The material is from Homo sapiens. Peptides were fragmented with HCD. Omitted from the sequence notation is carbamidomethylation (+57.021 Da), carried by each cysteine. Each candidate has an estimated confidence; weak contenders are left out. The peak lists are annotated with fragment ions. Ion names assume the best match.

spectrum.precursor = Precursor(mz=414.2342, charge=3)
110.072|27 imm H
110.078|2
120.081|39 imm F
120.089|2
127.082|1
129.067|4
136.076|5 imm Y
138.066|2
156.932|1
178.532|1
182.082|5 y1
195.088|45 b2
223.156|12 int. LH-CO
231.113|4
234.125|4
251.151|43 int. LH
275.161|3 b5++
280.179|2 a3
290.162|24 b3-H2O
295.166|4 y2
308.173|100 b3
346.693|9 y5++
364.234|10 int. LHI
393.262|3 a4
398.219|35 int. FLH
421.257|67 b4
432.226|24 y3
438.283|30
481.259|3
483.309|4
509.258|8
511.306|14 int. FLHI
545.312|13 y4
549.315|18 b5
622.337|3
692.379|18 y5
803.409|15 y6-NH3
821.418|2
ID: HGILQFLHIY
P(correct): 0.99
Mods: none
Chemical formula: C61H89N15O13
Share of listed intensity explained: 88%
From protein: Glutamate--cysteine ligase catalytic subunit (GCLC, P48506)